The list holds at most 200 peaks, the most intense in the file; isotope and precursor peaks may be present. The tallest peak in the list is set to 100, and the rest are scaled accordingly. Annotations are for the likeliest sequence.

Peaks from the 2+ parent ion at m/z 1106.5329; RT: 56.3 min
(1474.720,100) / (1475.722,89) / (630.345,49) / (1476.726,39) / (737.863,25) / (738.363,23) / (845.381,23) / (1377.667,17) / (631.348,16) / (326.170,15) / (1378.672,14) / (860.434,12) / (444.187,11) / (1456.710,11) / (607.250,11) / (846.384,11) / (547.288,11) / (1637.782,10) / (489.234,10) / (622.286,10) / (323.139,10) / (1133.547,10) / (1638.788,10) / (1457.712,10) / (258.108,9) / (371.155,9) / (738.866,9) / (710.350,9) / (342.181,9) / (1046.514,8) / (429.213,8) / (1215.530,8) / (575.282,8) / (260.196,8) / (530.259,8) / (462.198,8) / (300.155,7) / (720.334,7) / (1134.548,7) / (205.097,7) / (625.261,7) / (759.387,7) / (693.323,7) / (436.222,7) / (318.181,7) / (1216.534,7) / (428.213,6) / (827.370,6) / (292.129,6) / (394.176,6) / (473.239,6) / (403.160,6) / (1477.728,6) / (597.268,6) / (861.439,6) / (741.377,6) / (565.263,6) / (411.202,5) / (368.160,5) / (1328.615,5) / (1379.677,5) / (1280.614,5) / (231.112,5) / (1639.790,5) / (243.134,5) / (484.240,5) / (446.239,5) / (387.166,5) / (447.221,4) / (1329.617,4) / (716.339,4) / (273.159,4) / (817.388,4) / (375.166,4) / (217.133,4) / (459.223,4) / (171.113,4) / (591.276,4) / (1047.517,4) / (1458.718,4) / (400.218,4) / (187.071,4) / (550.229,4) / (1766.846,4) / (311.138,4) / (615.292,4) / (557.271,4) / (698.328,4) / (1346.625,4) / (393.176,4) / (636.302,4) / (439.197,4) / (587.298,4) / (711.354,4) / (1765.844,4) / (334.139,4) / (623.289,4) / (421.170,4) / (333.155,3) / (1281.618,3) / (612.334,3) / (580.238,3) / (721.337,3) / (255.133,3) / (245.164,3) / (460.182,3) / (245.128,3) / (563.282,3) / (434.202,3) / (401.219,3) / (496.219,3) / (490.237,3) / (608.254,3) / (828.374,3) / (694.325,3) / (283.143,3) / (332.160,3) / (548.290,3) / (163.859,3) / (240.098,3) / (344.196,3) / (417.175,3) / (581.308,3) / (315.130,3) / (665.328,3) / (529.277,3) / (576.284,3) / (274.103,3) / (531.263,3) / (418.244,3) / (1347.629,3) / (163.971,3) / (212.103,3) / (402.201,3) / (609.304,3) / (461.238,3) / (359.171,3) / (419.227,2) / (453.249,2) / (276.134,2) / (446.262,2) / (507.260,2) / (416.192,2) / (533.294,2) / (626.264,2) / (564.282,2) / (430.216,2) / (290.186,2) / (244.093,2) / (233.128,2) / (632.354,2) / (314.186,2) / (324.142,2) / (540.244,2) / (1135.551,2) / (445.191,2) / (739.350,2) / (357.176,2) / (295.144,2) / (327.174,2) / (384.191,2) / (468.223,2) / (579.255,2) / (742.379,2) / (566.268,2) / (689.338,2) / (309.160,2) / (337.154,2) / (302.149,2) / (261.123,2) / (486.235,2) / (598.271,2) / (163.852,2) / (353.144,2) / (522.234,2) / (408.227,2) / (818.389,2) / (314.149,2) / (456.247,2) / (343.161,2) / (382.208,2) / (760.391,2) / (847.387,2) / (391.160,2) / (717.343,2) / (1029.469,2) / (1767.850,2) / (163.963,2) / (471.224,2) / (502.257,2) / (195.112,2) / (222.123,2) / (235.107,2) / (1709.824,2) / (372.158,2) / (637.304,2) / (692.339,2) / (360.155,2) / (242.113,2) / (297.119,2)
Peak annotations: 260.196 -> y2, 446.262 -> y4, 533.294 -> y5, 630.345 -> y6, 759.387 -> y7, 860.434 -> y8, 1046.514 -> y9, 1133.547 -> y10, 1280.614 -> y11, 1377.667 -> y12, 689.338 -> y12^2, 1474.720 -> y13, 737.863 -> y13^2, 1637.782 -> y14, 1765.844 -> y16, 205.097 -> b2, 318.181 -> b3, 447.221 -> b4, 575.282 -> b6, 612.334 -> y6-18, 741.377 -> y7-18, 1456.710 -> y13-18, 429.213 -> b4-18, 486.235 -> b5-18, 557.271 -> b6-18, 720.334 -> b7-18, 817.388 -> b8-18, 290.186 -> a3, 419.227 -> a4, 547.288 -> a6, 171.113 -> int GI, 187.071 -> int EG, 195.112 -> int PP, 217.133 -> int PF-28, 233.128 -> int YP-28, 235.107 -> int AY, 240.098 -> int EGA-18, 242.113 -> int PSG, 243.134 -> int IE, 245.128 -> int PF, 258.108 -> int EGA, 261.123 -> int YP, 274.103 -> int SGE, 292.129 -> int GAY, 300.155 -> int GIE, 332.160 -> int AYP, 342.181 -> int PPF, 357.176 -> int GIEG, 371.155 -> int EPSG, 375.166 -> int SWT, 417.175 -> int WTE, 421.170 -> int EGAY, 484.240 -> int PSGEL, 522.234 -> int FSWT, 615.292 -> int PPFSW, 716.339 -> int PPFSWT, 372.158 -> int EPSG+i, 430.216 -> b4-18+i, 548.290 -> a6+i, 576.284 -> b6+i, 631.348 -> y6+i, 632.354 -> y6+2i, 717.343 -> int PPFSWT+i, 721.337 -> b7-18+i, 738.363 -> y13^2+i, 738.866 -> y13^2+2i, 742.379 -> y7-18+i, 760.391 -> y7+i, 818.389 -> b8-18+i, 861.439 -> y8+i, 1047.517 -> y9+i, 1134.548 -> y10+i, 1135.551 -> y10+2i, 1281.618 -> y11+i, 1378.672 -> y12+i, 1379.677 -> y12+2i, 1457.712 -> y13-18+i, 1458.718 -> y13-18+2i, 1475.722 -> y13+i, 1476.726 -> y13+2i, 1477.728 -> y13+3i, 1638.788 -> y14+i, 1639.790 -> y14+2i, 1766.846 -> y16+i, 1767.850 -> y16+2i
Ranking:
1. FGIEGAYPPFSWTEPSGELK - 0.99
Elemental formula: C105H146N22O31; Theoretical neutral mass: 2211.0524 Da; Error: -0.5 ppm; Share of listed intensity explained: 62%; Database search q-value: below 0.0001; Organism: Aliivibrio salmonicida

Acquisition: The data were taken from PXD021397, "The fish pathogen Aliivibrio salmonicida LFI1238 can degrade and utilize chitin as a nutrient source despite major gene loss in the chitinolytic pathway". Origin (species): Aliivibrio salmonicida LFI1238. Sample conditions: strain: LFI1238; medium: minimal medium with 1% beta-chitin as sole carbon source; time: mid-exponential phase. The peptides result from digestion with trypsin. How were the spectra acquired? On Q Exactive, using HCD.